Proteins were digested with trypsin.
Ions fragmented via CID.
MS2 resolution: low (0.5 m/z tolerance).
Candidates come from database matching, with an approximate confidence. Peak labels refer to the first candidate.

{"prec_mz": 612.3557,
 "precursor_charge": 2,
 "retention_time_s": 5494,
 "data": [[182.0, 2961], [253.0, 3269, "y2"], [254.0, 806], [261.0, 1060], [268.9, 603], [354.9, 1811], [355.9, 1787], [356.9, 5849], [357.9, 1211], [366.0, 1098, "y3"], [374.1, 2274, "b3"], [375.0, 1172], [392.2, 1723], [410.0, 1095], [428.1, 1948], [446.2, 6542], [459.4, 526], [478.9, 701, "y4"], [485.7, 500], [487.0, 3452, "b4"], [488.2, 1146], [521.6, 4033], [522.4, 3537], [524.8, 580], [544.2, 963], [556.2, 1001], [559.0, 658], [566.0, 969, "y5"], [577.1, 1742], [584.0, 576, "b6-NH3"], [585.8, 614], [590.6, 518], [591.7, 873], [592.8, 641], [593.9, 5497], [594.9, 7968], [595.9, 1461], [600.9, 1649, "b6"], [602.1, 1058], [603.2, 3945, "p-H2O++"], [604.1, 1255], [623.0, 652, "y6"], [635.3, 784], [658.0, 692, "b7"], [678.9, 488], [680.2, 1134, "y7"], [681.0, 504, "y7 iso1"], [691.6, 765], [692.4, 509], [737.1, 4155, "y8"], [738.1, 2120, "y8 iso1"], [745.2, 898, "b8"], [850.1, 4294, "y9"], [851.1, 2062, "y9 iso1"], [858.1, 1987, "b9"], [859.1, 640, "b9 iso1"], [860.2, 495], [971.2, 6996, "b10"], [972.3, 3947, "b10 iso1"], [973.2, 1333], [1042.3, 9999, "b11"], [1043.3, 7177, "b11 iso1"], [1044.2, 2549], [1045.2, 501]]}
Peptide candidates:
1. FLILGGGSLLAY - 0.99
Modifications: none | Formula: C60H94N12O15 | Calculated mass: 1222.6962 Da | Error: +0.6 ppm | Bond coverage: 9 of 11 | Neutral mass: 1222.697 Da | Order taken from the database: F1-I3